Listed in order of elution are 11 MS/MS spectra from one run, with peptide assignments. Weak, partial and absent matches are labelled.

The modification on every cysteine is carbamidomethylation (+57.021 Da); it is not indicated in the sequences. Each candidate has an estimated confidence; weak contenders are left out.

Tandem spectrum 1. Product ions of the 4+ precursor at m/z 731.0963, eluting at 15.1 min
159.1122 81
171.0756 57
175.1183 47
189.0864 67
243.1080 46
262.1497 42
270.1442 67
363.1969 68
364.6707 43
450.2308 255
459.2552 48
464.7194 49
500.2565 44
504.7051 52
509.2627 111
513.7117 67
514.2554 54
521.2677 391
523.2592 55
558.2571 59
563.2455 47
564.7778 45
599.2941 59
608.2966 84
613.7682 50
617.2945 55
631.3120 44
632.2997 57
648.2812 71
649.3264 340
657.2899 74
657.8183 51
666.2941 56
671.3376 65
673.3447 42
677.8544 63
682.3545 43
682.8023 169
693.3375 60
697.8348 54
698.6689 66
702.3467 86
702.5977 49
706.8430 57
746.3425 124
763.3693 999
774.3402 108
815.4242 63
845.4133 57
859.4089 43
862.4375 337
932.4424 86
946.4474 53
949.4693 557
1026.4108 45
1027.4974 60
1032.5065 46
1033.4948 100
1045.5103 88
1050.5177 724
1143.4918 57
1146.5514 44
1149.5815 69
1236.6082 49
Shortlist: no confident match

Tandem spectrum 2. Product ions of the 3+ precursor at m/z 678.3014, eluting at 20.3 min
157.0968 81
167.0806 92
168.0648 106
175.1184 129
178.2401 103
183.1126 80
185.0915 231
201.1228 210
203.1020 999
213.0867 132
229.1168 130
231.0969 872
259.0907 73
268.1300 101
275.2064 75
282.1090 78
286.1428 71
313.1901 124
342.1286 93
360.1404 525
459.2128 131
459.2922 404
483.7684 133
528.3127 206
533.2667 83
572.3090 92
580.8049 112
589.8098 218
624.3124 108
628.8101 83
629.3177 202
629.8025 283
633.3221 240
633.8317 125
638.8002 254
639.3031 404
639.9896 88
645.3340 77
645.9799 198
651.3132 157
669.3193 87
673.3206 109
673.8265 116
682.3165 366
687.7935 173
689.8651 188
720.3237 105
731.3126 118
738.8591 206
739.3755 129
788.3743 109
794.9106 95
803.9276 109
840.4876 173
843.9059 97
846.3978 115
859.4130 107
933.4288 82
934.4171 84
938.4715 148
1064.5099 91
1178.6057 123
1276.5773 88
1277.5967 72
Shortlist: {"TEEVLSPDGS[Phospho]PSKS[Phospho]PSKK": "95%"}
Monoisotopic mass: 2031.8803 Da | Protein match: Gamma-adducin (Add3, Q9QYB5) | Organism: Mus musculus | Residues the ladder does not order: T1-E2, P7-S10, P11-S14, P15-S16
Explained peaks: 275.21: y2 | 459.29: y4 | 938.47: y8 | 687.79: y12^2+ | 731.31: y13^2+ | 231.10: b2 | 360.14: b3 | 459.21: b4 | 528.31: y5-H3PO4 | 840.49: y8-H3PO4 | 1064.51: y10-H3PO4 | 1276.58: y12-H3PO4 | 638.80: y12-H3PO4^2+ | 682.32: y13-H3PO4^2+ | 738.86: y14-H3PO4^2+ | 213.09: b2-H2O | 342.13: b3-H2O | 203.10: a2 | 157.10: int(SP-CO) | 167.08: int(SP-H2O) | 183.11: int(LS-H2O) | 185.09: int(SP) | 201.12: int(LS) | 229.12: int(EV) | 259.09: int(EE) | 313.19: int(PSK)

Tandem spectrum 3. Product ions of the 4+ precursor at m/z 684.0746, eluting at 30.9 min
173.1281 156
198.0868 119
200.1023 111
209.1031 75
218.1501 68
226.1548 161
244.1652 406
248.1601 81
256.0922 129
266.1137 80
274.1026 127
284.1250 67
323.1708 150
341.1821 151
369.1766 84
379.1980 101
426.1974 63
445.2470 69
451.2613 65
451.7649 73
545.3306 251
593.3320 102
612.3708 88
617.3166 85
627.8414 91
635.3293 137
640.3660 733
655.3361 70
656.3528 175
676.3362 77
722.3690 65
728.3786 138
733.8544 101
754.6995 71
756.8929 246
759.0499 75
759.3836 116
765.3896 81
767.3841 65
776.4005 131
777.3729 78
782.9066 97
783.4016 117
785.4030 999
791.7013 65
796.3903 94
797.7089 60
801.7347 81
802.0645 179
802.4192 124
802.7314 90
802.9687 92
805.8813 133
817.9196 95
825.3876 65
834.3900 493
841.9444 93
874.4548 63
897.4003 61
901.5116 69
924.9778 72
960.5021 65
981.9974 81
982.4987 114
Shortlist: {"GSAQESLDTIS[Phospho]PKNQHDEKELQAK": "45%", "GSAQESLDT[Phospho]ISPKNQHDEKELQAK": "10%"}
Same sequence; the site is what is uncertain.
Explained peaks (first sequence): 218.15: y2 | 960.50: y8 | 782.91: y13^2+ | 982.00: y17-H3PO4^2+ | 198.09: b3-H2O | 783.40: y13^2+ iso1 | 982.50: y17-H3PO4^2+ iso1

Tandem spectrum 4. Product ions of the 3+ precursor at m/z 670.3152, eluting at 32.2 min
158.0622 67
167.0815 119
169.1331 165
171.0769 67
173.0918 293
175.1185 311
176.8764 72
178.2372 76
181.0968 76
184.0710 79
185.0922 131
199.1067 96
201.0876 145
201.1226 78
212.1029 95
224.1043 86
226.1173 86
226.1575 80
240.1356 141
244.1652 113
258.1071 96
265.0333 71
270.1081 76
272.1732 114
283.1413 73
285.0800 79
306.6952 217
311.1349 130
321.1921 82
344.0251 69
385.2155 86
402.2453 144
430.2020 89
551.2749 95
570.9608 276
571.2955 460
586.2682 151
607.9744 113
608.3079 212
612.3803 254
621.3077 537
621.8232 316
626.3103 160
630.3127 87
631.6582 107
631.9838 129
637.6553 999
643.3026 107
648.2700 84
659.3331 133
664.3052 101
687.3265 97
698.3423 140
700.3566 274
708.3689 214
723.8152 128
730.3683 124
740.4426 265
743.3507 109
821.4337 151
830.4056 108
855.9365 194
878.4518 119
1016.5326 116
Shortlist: {"AES[Phospho]GGKGERMADGAPLAGVR": "90%"}
Monoisotopic mass: 2007.9197 Da | Protein match: Synaptic vesicle glycoprotein 2A (Sv2a, Q9JIS5) | Organism: Mus musculus | Residues the ladder does not order: A1-E2, G4-K6, G7-D12, G13-A14, P15-L16, A17-V19
Explained peaks: 175.12: y1 | 402.25: y4 | 612.38: y6 | 306.70: y6^2+ | 740.44: y8 | 700.36: y14^2+ | 821.43: y17^2+ | 201.09: b2 | 385.22: y4-NH3 | 855.94: y18-H3PO4^2+ | 270.11: b3-H3PO4 | 586.27: b12-H3PO4^2+ | 173.09: a2 | 637.66: precursor-H3PO4^3+ | 664.31: precursor-H2O^3+ | 226.12: int(GAP)

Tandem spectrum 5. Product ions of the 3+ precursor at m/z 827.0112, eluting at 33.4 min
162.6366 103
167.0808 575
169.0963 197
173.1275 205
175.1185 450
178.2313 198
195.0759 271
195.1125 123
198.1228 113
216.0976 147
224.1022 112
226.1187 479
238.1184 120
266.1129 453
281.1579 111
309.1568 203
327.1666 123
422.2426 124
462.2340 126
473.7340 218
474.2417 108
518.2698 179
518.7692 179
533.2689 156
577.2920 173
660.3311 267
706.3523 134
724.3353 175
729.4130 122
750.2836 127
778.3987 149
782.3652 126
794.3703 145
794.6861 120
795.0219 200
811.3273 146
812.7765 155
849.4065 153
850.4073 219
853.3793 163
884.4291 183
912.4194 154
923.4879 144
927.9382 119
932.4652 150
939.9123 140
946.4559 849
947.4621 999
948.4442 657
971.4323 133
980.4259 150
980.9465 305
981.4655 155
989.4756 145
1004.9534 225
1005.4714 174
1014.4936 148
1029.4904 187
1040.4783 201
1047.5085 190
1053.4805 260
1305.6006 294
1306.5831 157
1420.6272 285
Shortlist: {"ASPALGS[Phospho]GHHDGSGDSLEM[Oxidation]SSLDR": "45%", "AS[Phospho]PALGSGHHDGSGDSLEM[Oxidation]SSLDR": "35%", "ASPALGSGHHDGS[Phospho]GDSLEM[Oxidation]SSLDR": "5%"}
Same sequence; the site is what is uncertain.
Explained peaks (first sequence): 175.12: y1 | 577.29: y5 | 724.34: y6 | 853.38: y7 | 1053.48: y9 | 811.33: y15^2+ | 327.17: b4 | 660.33: y6-CH4SO | 948.44: y8-H2O | 238.12: b3-H2O | 309.16: b4-H2O | 422.24: b5-H2O

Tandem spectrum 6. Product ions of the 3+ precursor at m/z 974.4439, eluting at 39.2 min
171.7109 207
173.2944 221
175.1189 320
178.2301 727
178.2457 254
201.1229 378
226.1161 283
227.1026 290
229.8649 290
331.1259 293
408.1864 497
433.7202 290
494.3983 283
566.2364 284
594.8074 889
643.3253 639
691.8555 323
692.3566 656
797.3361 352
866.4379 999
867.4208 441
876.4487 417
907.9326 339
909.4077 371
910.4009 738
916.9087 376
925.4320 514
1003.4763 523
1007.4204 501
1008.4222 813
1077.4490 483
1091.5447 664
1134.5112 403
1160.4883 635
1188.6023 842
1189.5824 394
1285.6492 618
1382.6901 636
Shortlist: {"T[Phospho]QSPEHSSPGPGPEAPPPPQPPAPEAER": "25%", "TQS[Phospho]PEHSSPGPGPEAPPPPQPPAPEAER": "20%", "TQSPEHSS[Phospho]PGPGPEAPPPPQPPAPEAER": "10%"}
Same sequence; the site is what is uncertain.
Explained peaks (first sequence): 175.12: y1 | 866.44: y8 | 433.72: y8^2+ | 1091.54: y10 | 1188.60: y11 | 594.81: y11^2+ | 1285.65: y12 | 643.33: y12^2+ | 1382.69: y13 | 691.86: y13^2+

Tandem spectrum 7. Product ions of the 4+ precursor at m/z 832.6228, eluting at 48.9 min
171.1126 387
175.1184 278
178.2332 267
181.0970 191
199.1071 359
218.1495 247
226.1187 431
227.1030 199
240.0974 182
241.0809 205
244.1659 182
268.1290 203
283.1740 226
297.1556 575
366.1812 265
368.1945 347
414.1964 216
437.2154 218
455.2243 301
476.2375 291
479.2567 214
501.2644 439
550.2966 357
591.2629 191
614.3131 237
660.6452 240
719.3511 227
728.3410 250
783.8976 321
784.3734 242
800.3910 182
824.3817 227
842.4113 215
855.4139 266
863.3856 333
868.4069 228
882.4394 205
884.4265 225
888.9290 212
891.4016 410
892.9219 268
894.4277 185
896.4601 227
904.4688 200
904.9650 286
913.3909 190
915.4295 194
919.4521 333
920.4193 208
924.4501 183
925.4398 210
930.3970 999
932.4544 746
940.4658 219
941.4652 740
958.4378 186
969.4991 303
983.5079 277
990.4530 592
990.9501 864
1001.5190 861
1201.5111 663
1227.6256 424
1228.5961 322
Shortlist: {"APQASICSDVDGFPTSQATS[Phospho]PEPGKKDEEAK": "65%", "APQASICSDVDGFPTS[Phospho]QATSPEPGKKDEEAK": "20%", "APQASICSDVDGFPTSQAT[Phospho]SPEPGKKDEEAK": "15%"}
Same sequence; the site is what is uncertain.
Protein match: Junctional cadherin 5-associated protein (Jcad, Q5DTX6) | Organism: Mus musculus
Explained peaks (first sequence): 218.15: y2 | 476.24: y4 | 591.26: y5 | 719.35: y6 | 904.47: y8 | 1001.52: y9 | 501.26: y9^2+ | 1227.63: y11 | 614.31: y11^2+ | 891.40: y16^2+ | 990.45: y18^2+ | 660.65: y18^3+ | 958.44: y26^3+ | 297.16: b3 | 368.19: b4 | 455.22: b5 | 728.34: b7 | 930.40: b9 | 1201.51: b12 | 983.51: y9-H2O | 842.41: y16-H3PO4^2+ | 892.92: y17-H3PO4^2+ | 941.47: y18-H3PO4^2+ | 437.22: b5-H2O | 550.30: b6-H2O | 171.11: int(PT-CO) | 181.10: int(PT-H2O) | 199.11: int(PT) | 226.12: int(PQ) | 227.10: int(PE) | 283.17: int(PGK) | 414.20: int(PTSQ) | 990.95: y18^2+ iso1

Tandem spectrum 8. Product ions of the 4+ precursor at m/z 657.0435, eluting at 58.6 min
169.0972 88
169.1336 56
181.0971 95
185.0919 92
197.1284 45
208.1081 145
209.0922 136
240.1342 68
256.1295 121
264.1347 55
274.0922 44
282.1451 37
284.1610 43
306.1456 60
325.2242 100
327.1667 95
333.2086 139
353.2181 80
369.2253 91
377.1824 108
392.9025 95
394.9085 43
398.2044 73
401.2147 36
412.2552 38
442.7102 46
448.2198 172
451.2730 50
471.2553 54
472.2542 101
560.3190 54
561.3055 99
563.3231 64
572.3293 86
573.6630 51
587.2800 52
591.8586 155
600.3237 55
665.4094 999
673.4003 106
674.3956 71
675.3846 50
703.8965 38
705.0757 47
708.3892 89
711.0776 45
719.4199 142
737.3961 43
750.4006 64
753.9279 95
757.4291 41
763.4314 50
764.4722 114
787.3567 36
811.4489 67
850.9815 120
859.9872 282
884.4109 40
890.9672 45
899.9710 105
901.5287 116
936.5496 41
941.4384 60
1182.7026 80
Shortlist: {"[Acetyl]-AAAAAVGPGLGSGPGDS[Phospho]PEGPEADAPER": "70%", "[Acetyl]-AAAAAVGPGLGS[Phospho]GPGDSPEGPEADAPER": "20%"}
Same sequence; the site is what is uncertain.
Protein match: Vacuolar protein sorting-associated protein 51 homolog (Vps51, Q3UVL4) | Organism: Mus musculus
Explained peaks (first sequence): 401.21: y3 | 472.25: y4 | 587.28: y5 | 787.36: y7 | 884.41: y8 | 442.71: y8^2+ | 941.44: y9 | 185.09: b2 | 256.13: b3 | 327.17: b4 | 398.20: b5

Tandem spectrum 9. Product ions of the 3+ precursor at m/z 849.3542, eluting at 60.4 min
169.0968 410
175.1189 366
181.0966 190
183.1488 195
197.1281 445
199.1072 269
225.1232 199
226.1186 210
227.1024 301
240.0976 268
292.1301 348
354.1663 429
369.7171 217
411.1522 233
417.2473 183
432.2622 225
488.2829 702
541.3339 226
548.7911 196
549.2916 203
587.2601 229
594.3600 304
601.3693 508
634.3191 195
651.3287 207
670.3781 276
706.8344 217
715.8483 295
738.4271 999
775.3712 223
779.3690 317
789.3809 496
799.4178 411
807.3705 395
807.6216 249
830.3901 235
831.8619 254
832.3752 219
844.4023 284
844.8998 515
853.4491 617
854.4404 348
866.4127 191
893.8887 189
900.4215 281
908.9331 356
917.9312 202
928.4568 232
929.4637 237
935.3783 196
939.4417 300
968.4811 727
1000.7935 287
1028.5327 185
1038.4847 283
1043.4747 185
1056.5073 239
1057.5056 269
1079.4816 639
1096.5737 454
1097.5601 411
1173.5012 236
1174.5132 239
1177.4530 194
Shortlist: {"KVAELEEEQSQGS[Phospho]SS[Phospho]YSDWVK": "20%", "KVAELEEEQSQGSS[Phospho]S[Phospho]YSDWVK": "20%", "KVAELEEEQSQGSS[Phospho]SYS[Phospho]DWVK": "10%", "KVAELEEEQSQGS[Phospho]SSYS[Phospho]DWVK": "10%"}
Same sequence; the site is what is uncertain.
Explained peaks (first sequence): 432.26: y3 | 634.32: y5 | 541.33: b5 | 670.38: b6 | 799.42: b7 | 928.46: b8 | 1056.51: b9 | 779.37: y6-H2O | 866.41: y7-H3PO4 | 1177.45: y10-H3PO4 | 929.46: b8 iso1 | 1057.51: b9 iso1

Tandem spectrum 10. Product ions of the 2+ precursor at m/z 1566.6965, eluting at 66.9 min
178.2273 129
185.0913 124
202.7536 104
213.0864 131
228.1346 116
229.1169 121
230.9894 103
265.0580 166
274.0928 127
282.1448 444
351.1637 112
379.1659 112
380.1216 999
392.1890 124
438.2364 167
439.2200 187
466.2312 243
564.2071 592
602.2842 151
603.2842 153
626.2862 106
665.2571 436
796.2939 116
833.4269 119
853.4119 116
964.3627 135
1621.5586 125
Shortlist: {"QVVEYYASQGIS[Phospho]PGAPRPSTPAMTPSPS[Phospho]P": "35%", "QVVEYYASQGISPGAPRPST[Phospho]PAMTPSPS[Phospho]P": "25%", "QVVEYYAS[Phospho]QGISPGAPRPSTPAMTPSPS[Phospho]P": "10%", "QVVEYYASQGISPGAPRPS[Phospho]TPAMTPSPS[Phospho]P": "10%"}
Same sequence; the site is what is uncertain.
Protein match: Copine-6 (Cpne6, Q9Z140) | Organism: Mus musculus
Explained peaks (first sequence): 380.12: y3 | 564.21: y5 | 665.26: y6 | 796.29: y7 | 228.13: b2 | 853.41: b7 | 185.09: y2-H3PO4 | 265.06: y2-H2O | 282.14: y3-H3PO4 | 466.23: y5-H3PO4 | 438.24: b4-H2O | 439.22: b4-NH3 | 602.28: b5-NH3 | 229.12: int(VE)

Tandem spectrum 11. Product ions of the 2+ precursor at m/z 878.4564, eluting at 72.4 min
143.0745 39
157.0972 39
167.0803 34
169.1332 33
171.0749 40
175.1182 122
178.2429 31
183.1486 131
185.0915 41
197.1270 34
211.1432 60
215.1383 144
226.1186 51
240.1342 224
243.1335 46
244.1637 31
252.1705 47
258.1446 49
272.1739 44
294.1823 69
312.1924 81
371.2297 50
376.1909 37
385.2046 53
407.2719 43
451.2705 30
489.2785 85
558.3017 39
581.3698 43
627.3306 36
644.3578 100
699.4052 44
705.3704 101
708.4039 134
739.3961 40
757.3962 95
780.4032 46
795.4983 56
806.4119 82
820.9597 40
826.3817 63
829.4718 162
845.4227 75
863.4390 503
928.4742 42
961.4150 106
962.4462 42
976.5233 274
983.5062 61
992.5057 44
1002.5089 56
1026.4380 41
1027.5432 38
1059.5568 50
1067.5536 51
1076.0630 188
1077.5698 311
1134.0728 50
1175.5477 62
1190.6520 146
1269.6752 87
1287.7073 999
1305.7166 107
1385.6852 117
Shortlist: {"LEKPLTIGTFS[Phospho]LNSR": "95%"}
Monoisotopic mass: 1754.8968 Da | Protein match: Copine-5 (Cpne5, Q8JZW4) | Organism: Mus musculus | Residues the ladder does not order: L1-E2, P4-L5, T6-I7, G8-S11, N13-S14
Explained peaks: 175.12: y1 | 376.19: y3 | 489.28: y4 | 961.42: y8 | 1175.55: y10 | 1385.69: y12 | 757.40: y13^2+ | 243.13: b2 | 371.23: b3 | 581.37: b5 | 795.50: b7 | 558.30: y5-H3PO4 | 705.37: y6-H3PO4 | 806.41: y7-H3PO4 | 863.44: y8-H3PO4 | 976.52: y9-H3PO4 | 1077.57: y10-H3PO4 | 1190.65: y11-H3PO4 | 1287.71: y12-H3PO4 | 644.36: y12-H3PO4^2+ | 708.40: y13-H3PO4^2+ | 215.14: a2 | 829.47: precursor-H3PO4^2+ | 183.15: int(PL-CO) | 211.14: int(PL) | 240.13: int(EK-H2O) | 258.14: int(EK) | 294.18: int(PLT-H2O) | 312.19: int(PLT)

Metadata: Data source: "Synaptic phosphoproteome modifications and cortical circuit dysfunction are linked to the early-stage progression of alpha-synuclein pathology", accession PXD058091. Derived from Mus musculus. Mice were injected in the cortex or striatum with mouse alpha-synuclein preformed fibrils (PFFs) or monomeric alpha-synuclein as control to model early synucleinopathy. Phosphoproteomics of sensorimotor cortex homogenates 3 months post-injection compares PFF- versus monomer-injected animals for each injection site. Sample details: strain: C57; material: sensorimotor cortex homogenate; treatment: alpha-synuclein preformed fibrils; time: 3 months post-injection; extract: phosphopeptide enrichment (PolyMAC). The proteins had been digested by trypsin. Setup: Orbitrap Fusion Lumos, HCD.